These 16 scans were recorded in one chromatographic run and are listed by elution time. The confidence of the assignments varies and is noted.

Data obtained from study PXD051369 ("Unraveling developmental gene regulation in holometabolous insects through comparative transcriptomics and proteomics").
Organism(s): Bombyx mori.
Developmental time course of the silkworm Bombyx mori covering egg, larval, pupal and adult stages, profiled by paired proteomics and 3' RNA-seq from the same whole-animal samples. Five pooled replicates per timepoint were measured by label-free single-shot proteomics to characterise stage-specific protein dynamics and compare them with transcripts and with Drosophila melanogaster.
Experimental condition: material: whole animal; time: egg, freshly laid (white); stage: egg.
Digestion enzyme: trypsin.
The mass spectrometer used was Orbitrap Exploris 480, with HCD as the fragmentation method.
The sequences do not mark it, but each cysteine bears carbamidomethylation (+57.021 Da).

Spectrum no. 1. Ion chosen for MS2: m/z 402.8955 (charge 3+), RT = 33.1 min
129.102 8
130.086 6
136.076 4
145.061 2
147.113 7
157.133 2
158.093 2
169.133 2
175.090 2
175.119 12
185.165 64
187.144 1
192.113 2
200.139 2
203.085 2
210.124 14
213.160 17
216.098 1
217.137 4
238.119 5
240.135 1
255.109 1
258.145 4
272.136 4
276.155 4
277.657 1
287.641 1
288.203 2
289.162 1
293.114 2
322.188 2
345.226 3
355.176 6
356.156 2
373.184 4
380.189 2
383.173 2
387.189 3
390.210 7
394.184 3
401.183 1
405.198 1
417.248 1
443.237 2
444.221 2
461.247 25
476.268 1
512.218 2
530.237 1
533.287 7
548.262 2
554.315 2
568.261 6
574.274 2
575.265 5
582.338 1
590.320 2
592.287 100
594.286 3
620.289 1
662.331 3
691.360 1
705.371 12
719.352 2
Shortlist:
* RSLPGAAHELR	80%
* PTLKAKYEEK	10%
The evidence is split between these peptides.
Labelled peaks for the first candidate:
  175.12 y_1
  288.20 y_2
  417.25 y_3
  554.32 y_4
  277.66 y_4 2+
  582.34 b_6
  158.09 y_1-NH3

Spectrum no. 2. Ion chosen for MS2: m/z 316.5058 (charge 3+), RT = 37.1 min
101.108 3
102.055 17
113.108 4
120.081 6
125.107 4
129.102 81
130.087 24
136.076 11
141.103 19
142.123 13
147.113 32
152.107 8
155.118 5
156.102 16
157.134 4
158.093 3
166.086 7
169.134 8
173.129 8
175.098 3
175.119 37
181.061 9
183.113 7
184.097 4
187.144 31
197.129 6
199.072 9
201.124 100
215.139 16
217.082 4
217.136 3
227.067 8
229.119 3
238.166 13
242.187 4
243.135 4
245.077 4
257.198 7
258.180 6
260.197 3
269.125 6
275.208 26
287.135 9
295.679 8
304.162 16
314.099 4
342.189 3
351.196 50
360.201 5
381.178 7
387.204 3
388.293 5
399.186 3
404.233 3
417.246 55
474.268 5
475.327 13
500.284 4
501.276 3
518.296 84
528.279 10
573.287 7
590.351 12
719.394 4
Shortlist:
* DIEDSIKK	99%
Mass error: -1.6 ppm | Explained intensity: 45%
Labelled peaks:
  147.11 y_1
  275.21 y_2
  388.29 y_3
  475.33 y_4
  238.17 y_4 2+
  590.35 y_5
  295.68 y_5 2+
  719.39 y_6
  360.20 y_6 2+
  229.12 b_2
  129.10 y_1-H2O
  130.09 y_1-NH3
  257.20 y_2-H2O
  258.18 y_2-NH3
  351.20 y_6-H2O 2+
  201.12 a_2
  101.11 immonium K
  102.06 immonium E

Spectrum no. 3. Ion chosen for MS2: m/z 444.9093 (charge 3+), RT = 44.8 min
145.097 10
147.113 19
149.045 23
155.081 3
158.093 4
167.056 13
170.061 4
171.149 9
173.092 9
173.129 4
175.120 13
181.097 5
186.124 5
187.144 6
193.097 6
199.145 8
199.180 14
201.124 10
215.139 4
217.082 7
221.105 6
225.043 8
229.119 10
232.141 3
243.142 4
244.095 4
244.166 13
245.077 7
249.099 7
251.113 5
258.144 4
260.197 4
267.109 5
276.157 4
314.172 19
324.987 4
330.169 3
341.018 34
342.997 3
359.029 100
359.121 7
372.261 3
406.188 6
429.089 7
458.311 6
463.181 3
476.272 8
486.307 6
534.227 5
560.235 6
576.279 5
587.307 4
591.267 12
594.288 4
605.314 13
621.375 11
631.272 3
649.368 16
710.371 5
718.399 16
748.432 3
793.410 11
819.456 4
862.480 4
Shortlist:
* ILDENVYNKPK	90%
Mass error: -1.8 ppm | Explained intensity: 13%
Labelled peaks:
  147.11 y_1
  244.17 y_2
  372.26 y_3
  486.31 y_4
  649.37 y_5
  748.43 y_6
  862.48 y_7
  199.18 a_2

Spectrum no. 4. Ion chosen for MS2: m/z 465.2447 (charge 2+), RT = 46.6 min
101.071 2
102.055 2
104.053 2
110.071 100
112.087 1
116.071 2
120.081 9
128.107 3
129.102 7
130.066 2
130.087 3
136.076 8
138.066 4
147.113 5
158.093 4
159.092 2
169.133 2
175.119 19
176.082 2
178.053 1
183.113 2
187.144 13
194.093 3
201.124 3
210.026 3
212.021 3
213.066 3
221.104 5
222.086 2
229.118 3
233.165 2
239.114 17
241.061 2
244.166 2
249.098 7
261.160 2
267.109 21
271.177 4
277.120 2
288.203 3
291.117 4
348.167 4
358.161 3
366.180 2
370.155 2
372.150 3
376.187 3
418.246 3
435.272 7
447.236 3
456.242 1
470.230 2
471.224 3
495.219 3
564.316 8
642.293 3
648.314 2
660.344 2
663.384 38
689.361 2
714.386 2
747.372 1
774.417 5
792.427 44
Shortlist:
* HEVEFIR	99%
Mass error: -2.0 ppm | Explained intensity: 75%
Labelled peaks:
  175.12 y_1
  288.20 y_2
  435.27 y_3
  564.32 y_4
  663.38 y_5
  792.43 y_6
  267.11 b_2
  366.18 b_3
  495.22 b_4
  642.29 b_5
  158.09 y_1-NH3
  271.18 y_2-NH3
  418.25 y_3-NH3
  774.42 y_6-H2O
  249.10 b_2-H2O
  348.17 b_3-H2O
  239.11 a_2
  456.24 precursor-H2O 2+
  201.12 int. EV-CO
  229.12 int. EV
  233.17 int. FI-CO
  261.16 int. FI
  277.12 int. EF
  358.16 int. EVE
  376.19 int. VEF
  102.06 immonium E
  110.07 immonium H
  112.09 immonium R-NH3
  120.08 immonium F

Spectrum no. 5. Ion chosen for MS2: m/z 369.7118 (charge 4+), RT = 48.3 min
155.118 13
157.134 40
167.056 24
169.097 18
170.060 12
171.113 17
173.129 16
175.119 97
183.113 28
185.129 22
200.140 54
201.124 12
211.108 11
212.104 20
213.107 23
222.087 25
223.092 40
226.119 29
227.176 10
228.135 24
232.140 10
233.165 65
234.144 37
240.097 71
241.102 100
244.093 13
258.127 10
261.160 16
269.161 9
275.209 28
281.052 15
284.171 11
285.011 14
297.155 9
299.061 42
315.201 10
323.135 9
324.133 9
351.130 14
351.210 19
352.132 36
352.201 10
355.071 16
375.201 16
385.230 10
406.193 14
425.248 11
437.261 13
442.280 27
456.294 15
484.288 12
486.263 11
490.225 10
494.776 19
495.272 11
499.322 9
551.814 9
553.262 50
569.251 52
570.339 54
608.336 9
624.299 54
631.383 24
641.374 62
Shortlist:
* FINLDNKDQIKK	90%
Mass error: +2.5 ppm | Explained intensity: 13%
Labelled peaks:
  275.21 y_2
  631.38 y_5
  437.26 y_7 2+
  494.78 y_8 2+
  608.34 y_10 2+
  261.16 b_2
  375.20 b_3
  499.32 y_4-NH3
  486.26 y_8-NH3 2+
  233.17 a_2

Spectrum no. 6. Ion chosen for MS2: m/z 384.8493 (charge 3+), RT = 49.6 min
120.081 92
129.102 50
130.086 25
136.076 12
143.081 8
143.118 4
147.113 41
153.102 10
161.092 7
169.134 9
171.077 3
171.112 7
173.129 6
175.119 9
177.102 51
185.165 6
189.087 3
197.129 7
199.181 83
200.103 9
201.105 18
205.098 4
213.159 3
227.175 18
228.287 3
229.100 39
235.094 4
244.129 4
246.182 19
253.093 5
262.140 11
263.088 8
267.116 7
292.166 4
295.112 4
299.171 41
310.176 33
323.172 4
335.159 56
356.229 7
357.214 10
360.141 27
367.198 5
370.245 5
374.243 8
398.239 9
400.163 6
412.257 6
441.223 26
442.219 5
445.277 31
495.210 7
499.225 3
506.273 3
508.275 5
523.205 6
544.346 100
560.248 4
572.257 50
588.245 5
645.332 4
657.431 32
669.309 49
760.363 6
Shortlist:
* GFSTDHFVDK	99%
Mass error: +1.2 ppm | Explained intensity: 26%
Labelled peaks:
  147.11 y_1
  262.14 y_2
  508.28 y_4
  645.33 y_5
  323.17 y_5 2+
  760.36 y_6
  205.10 b_2
  129.10 y_1-H2O
  130.09 y_1-NH3
  244.13 y_2-H2O
  177.10 a_2
  400.16 int. DHF
  120.08 immonium F

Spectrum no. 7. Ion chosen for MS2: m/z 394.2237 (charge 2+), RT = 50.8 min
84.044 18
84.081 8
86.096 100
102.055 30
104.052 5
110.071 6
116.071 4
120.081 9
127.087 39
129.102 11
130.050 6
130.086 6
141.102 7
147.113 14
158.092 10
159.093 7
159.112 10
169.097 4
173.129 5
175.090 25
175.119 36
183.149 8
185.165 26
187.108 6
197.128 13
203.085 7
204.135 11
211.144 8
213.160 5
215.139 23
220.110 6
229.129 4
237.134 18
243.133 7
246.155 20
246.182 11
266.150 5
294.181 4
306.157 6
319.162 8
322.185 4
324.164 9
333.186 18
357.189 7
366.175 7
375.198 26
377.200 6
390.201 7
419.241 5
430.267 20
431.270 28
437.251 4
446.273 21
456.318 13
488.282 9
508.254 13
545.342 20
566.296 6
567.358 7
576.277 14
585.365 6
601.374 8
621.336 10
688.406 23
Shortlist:
* AMEPLVK	90%
Mass error: +2.4 ppm | Explained intensity: 30%
Labelled peaks:
  147.11 y_1
  246.18 y_2
  456.32 y_4
  585.37 y_5
  203.09 b_2
  129.10 y_1-H2O
  130.09 y_1-NH3
  175.09 a_2
  84.04 immonium E-H2O
  84.08 immonium K-NH3
  86.10 immonium L/I
  102.06 immonium E
  104.05 immonium M
Probable second peptide in the scan: VHSLEELEAR, charge 3, m/z 394.88; its peaks: y_1 175.12, b_2 237.13, y_2 246.16, b_3 324.16, y_3 375.20, b_4 437.25, y_4 488.28, b_5 566.30

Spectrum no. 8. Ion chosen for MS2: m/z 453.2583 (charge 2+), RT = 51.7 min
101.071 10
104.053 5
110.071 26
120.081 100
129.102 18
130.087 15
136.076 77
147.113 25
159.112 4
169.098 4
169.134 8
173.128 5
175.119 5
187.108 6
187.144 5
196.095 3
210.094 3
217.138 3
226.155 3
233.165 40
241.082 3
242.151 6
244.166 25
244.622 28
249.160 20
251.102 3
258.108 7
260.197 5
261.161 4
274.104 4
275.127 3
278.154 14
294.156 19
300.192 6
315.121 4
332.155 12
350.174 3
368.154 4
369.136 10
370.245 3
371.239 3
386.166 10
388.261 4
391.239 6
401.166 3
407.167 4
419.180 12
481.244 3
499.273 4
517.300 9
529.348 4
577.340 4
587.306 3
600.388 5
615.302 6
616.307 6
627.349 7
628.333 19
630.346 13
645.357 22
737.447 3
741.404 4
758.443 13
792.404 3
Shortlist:
* FLQEQIK	98%
Mass error: +0.3 ppm | Explained intensity: 43%
Labelled peaks:
  147.11 y_1
  260.20 y_2
  388.26 y_3
  517.30 y_4
  645.36 y_5
  758.44 y_6
  261.16 b_2
  129.10 y_1-H2O
  130.09 y_1-NH3
  370.25 y_3-H2O
  627.35 y_5-H2O
  628.33 y_5-NH3
  233.17 a_2
  368.15 int. QEQ-H2O
  386.17 int. QEQ
  101.07 immonium Q
  120.08 immonium F

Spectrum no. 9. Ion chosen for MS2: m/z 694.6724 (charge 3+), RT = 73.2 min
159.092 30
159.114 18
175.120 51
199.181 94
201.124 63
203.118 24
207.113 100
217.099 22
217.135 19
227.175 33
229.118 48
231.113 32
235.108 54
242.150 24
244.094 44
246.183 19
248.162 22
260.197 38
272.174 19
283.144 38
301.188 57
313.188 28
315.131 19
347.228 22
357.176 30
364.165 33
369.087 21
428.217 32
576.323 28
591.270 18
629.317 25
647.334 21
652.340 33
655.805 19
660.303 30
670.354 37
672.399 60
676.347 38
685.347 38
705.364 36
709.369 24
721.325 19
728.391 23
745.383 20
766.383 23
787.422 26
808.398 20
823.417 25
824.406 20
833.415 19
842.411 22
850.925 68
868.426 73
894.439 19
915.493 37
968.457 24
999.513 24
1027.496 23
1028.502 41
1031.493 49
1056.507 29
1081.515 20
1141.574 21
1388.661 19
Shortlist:
* FSFPSKDNKYYEANMIK	99%
Mass error: +1.2 ppm | Explained intensity: 35%
Labelled peaks:
  260.20 y_2
  576.32 y_5
  705.36 y_6
  868.43 y_7
  1031.49 y_8
  1388.66 y_11
  850.93 y_14 2+
  235.11 b_2
  968.46 b_16 2+
  1141.57 y_9-H2O
  842.41 y_14-NH3 2+
  217.10 b_2-H2O
  364.17 b_3-H2O
  676.35 b_6-H2O
  207.11 a_2
  313.19 int. PSK
  315.13 int. EAN
  428.22 int. PSKD
  670.35 int. PSKDNK

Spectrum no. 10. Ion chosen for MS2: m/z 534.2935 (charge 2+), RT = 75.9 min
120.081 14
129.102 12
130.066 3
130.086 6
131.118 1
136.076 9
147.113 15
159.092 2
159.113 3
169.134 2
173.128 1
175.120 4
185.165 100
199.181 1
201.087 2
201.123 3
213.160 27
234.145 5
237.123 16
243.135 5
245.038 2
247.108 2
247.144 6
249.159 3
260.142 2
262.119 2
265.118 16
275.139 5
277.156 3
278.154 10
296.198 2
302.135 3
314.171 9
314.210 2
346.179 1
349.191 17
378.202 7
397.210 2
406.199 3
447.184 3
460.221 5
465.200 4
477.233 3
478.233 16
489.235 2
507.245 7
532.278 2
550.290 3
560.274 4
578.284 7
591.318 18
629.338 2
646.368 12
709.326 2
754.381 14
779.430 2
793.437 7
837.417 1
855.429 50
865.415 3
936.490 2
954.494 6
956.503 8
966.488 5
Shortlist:
* LVTYIEAMK	99%
Mass error: -0.8 ppm | Explained intensity: 76%
Labelled peaks:
  147.11 y_1
  278.15 y_2
  349.19 y_3
  478.23 y_4
  591.32 y_5
  754.38 y_6
  855.43 y_7
  954.49 y_8
  213.16 b_2
  314.21 b_3
  129.10 y_1-H2O
  130.09 y_1-NH3
  260.14 y_2-H2O
  460.22 y_4-H2O
  837.42 y_7-H2O
  936.49 y_8-H2O
  296.20 b_3-H2O
  185.17 a_2
  173.13 int. VT-CO
  201.09 int. EA
  201.12 int. VT
  237.12 int. TY-CO
  243.14 int. IE
  247.11 int. TY-H2O
  249.16 int. YI-CO
  265.12 int. TY
  277.16 int. YI
  314.17 int. IEA
  378.20 int. TYI
  406.20 int. YIE
  477.23 int. YIEA
  507.25 int. TYIE
  136.08 immonium Y

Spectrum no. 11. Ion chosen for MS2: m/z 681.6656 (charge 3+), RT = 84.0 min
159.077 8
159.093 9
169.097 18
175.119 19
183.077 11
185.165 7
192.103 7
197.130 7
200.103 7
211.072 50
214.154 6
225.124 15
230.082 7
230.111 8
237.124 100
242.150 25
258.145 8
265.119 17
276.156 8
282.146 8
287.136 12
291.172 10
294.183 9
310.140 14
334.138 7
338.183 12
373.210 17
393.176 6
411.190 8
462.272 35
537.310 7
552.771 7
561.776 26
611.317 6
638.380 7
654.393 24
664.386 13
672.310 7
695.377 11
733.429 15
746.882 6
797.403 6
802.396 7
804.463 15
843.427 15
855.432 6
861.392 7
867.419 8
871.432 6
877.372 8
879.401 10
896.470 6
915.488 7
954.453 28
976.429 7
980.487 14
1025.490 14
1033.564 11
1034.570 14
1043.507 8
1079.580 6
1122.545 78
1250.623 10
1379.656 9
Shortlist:
* TYSAQLEGNVHGLFSYEK	90%
Mass error: +0.2 ppm | Explained intensity: 24%
Labelled peaks:
  276.16 y_2
  843.43 y_7
  980.49 y_8
  1250.62 y_11
  1379.66 y_12
  746.88 y_13 2+
  265.12 b_2
  258.15 y_2-H2O
  802.40 y_14-NH3 2+
  334.14 b_3-H2O
  237.12 a_2
  287.14 int. SAQ

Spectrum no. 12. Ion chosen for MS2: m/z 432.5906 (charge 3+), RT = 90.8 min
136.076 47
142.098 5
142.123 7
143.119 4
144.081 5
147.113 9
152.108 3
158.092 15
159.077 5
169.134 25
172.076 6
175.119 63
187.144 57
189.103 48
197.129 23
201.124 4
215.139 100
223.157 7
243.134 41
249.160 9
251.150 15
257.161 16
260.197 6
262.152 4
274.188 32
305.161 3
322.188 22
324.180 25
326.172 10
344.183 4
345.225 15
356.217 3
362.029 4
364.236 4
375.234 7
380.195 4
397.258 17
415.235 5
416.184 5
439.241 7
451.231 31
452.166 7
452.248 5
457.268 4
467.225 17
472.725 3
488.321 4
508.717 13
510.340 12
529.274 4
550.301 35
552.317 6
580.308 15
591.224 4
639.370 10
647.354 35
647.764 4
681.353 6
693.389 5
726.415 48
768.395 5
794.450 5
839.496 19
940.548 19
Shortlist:
* LEITISELHIK	99%
Mass error: +0.2 ppm | Explained intensity: 32%
Labelled peaks:
  147.11 y_1
  260.20 y_2
  397.26 y_3
  510.34 y_4
  726.42 y_6
  839.50 y_7
  940.55 y_8
  243.13 b_2
  356.22 b_3
  457.27 b_4
  215.14 a_2
  326.17 int. EIT-H2O
  344.18 int. EIT
  364.24 int. LHI
  380.20 int. ELH
  467.23 int. SELH

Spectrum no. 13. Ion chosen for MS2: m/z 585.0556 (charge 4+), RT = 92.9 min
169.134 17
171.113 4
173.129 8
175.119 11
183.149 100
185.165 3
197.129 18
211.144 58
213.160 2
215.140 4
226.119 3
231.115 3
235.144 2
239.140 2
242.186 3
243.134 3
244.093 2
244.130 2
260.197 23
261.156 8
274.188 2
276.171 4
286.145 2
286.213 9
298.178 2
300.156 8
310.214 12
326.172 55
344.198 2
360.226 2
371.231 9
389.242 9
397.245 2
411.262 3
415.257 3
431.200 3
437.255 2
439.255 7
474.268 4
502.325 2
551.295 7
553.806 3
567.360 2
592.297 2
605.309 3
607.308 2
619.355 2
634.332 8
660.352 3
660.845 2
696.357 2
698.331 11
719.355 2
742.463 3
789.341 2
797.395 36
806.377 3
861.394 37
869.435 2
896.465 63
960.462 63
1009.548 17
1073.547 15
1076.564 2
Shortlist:
* FKIETETNLKDVLSNMNVNK	90%
Mass error: -4.8 ppm | Explained intensity: 5%
Labelled peaks:
  261.16 y_2
  360.23 y_3
  474.27 y_4
  605.31 y_5
  719.36 y_6
  806.38 y_7
  607.31 y_16 3+
  276.17 b_2
  619.36 b_5
  1076.56 b_9
  660.35 b_11 2+
  244.13 y_2-NH3

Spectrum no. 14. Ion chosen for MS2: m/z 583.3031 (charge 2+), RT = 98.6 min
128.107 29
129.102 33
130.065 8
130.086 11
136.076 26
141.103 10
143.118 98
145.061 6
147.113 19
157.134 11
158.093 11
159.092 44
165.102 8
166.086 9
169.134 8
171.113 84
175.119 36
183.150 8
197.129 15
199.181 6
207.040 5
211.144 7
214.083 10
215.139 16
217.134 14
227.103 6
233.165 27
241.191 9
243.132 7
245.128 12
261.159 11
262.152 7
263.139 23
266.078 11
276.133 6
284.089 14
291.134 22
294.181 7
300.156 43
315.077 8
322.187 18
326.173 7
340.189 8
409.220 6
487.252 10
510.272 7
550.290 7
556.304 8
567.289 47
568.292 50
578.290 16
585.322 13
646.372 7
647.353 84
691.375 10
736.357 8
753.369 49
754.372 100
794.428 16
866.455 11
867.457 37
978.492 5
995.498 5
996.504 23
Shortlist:
* GLEIWGTFSR	99%
Mass error: -1.0 ppm | Explained intensity: 36%
Labelled peaks:
  175.12 y_1
  262.15 y_2
  409.22 y_3
  510.27 y_4
  567.29 y_5
  753.37 y_6
  866.46 y_7
  995.50 y_8
  171.11 b_2
  300.16 b_3
  158.09 y_1-NH3
  245.13 y_2-NH3
  143.12 a_2
  159.09 immonium W

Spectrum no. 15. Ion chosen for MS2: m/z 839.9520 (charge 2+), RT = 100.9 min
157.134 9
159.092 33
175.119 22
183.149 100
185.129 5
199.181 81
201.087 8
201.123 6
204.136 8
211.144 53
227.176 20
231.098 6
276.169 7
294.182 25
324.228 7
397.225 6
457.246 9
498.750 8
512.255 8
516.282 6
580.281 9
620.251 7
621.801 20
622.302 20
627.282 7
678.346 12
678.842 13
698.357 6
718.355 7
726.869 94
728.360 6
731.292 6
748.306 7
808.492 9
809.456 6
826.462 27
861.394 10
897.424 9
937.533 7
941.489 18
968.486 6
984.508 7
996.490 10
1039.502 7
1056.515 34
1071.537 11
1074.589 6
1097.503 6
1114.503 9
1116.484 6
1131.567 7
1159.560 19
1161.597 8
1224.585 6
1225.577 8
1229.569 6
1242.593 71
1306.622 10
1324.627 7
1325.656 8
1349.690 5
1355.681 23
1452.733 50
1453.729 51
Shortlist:
* LIPLWDDNRVYFK	99%
Mass error: +0.9 ppm | Explained intensity: 72%
Labelled peaks:
  294.18 y_2
  457.25 y_3
  826.46 y_6
  941.49 y_7
  1056.52 y_8
  1242.59 y_9
  621.80 y_9 2+
  1355.68 y_10
  678.35 y_10 2+
  1452.73 y_11
  726.87 y_11 2+
  227.18 b_2
  324.23 b_3
  1224.59 y_9-H2O
  1225.58 y_9-NH3
  718.36 y_11-NH3 2+
  199.18 a_2
  183.15 int. IP-CO
  211.14 int. IP
  397.23 int. PLW
  512.26 int. PLWD
  627.28 int. PLWDD
  159.09 immonium W
  622.30 y_9 2+ isotope
  678.84 y_10 2+ isotope
  1453.73 y_11 isotope

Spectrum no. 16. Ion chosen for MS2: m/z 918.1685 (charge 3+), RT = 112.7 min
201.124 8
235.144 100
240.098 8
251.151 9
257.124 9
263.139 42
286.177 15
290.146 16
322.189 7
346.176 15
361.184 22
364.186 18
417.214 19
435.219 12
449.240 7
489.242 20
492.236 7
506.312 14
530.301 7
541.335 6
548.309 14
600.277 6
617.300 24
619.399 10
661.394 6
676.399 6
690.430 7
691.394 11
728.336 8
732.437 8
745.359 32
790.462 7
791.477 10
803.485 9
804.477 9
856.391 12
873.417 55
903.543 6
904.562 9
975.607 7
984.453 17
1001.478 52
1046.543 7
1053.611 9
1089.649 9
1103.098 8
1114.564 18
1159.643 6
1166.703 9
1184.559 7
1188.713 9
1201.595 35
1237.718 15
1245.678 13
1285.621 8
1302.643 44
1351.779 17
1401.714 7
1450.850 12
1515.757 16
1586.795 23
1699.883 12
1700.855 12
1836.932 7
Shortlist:
* YVTALLAALHLANVTSLQQQQQADR	90%
Mass error: +6.1 ppm | Explained intensity: 85%
Labelled peaks:
  290.15 y_2
  361.18 y_3
  489.24 y_4
  617.30 y_5
  745.36 y_6
  873.42 y_7
  1001.48 y_8
  1114.56 y_9
  1201.60 y_10
  1302.64 y_11
  1401.71 y_12
  1515.76 y_13
  1586.80 y_14
  1699.88 y_15
  1836.93 y_16
  1046.54 y_19 2+
  1103.10 y_20 2+
  1159.64 y_21 2+
  1245.68 y_23 2+
  263.14 b_2
  364.19 b_3
  435.22 b_4
  548.31 b_5
  661.39 b_6
  732.44 b_7
  1053.61 b_10
  1166.70 b_11
  1237.72 b_12
  1351.78 b_13
  676.40 b_13 2+
  1450.85 b_14
  600.28 y_5-NH3
  728.34 y_6-NH3
  856.39 y_7-NH3
  984.45 y_8-NH3
  492.24 y_8-H2O 2+
  1184.56 y_10-NH3
  1285.62 y_11-NH3
  346.18 b_3-H2O
  417.21 b_4-H2O
  530.30 b_5-H2O
  235.14 a_2
  201.12 int. VT
  251.15 int. LH
  257.12 int. QQ
  286.18 int. TAL
  322.19 int. ALH